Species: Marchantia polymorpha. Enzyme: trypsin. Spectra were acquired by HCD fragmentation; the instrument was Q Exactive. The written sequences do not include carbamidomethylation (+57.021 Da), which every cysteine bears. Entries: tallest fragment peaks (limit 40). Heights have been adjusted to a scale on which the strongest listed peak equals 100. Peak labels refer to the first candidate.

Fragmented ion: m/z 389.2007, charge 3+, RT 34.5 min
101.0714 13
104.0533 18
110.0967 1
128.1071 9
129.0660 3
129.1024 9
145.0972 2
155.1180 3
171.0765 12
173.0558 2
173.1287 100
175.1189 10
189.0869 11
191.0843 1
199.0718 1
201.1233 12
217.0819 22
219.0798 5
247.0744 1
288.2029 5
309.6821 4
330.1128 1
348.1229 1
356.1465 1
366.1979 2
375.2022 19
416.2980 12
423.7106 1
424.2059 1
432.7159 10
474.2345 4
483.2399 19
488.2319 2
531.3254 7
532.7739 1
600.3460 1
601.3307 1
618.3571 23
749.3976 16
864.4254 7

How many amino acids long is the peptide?
The peptide is 10 residues long.

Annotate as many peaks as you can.
- y1 +R, 175.1189
- y2 +L, 288.2029
- y3 +K, 416.2980
- y4 +D, 531.3254
- y5 +S, 618.3571
- y5(2+), 309.6821
- y6 +M, 749.3976
- y6(2+), 375.2022
- y7 +D, 864.4254
- y7(2+), 432.7159
- y8(2+) +T, 483.2399
- y9(2+) +V, 532.7739
- b2 +TV, 201.1233
- y5-H2O, 600.3460
- y5-NH3, 601.3307
- y6-H2O(2+), 366.1979
- y7-H2O(2+), 423.7106
- y7-NH3(2+), 424.2059
- y8-H2O(2+), 474.2345
- a2, 173.1287
- internal-TD-CO, 189.0869
- internal-MS-CO, 191.0843
- internal-TD-H2O, 199.0718
- internal-TD, 217.0819
- internal-MS, 219.0798
- internal-DM, 247.0744
- internal-TDM-H2O, 330.1128
- internal-TDM, 348.1229
- immonium M, 104.0533

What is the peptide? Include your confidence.
TVTDMSDKLR
Chance of being right: 99%

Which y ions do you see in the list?
y1, y2, y3, y4, y5, y6, y7, y8 and y9.

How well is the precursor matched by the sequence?
The calculated value is m/z 389.2009, and the resulting error is -0.5 ppm.

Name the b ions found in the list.
b2.

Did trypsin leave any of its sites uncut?
The peptide has 1, after K8.